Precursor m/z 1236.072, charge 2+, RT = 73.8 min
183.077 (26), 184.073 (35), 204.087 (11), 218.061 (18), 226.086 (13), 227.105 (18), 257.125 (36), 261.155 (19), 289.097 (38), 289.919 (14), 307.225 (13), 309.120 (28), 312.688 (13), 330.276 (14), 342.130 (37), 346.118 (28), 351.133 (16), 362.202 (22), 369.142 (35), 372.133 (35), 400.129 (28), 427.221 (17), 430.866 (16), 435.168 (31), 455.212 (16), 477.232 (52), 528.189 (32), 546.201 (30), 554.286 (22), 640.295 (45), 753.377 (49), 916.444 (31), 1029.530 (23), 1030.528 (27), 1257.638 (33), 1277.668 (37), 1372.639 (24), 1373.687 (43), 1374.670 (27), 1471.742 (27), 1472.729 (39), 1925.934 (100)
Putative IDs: {"EAGC(cam)QPEDIVDLDLYLYDTNK": "confident"}
PTMs: carbamidomethylation on C4
Monoisotopic mass: 2470.1210 Da
Backbone bonds with an ion: 10 of 20
Observed mass: 2470.129 Da
Fragment assignments: 183.077 -> b_2-H2O, 218.061 -> internal GC(cam), 227.105 -> internal PE, 261.155 -> y_2, 289.097 -> internal C(cam)Q, 342.130 -> internal PED, 346.118 -> internal GC(cam)Q, 362.202 -> y_3, 400.129 -> b_4-H2O, 455.212 -> internal PEDI, 477.232 -> y_4, 528.189 -> b_5-H2O, 546.201 -> b_5, 554.286 -> internal PEDIV, 640.295 -> y_5, 753.377 -> y_6, 916.444 -> y_7, 1029.530 -> y_8, 1030.528 -> y_8 isotope, 1257.638 -> y_10, 1471.742 -> y_12, 1925.934 -> y_16

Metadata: For digestion, trypsin was used. For these spectra the fragmentation method was HCD.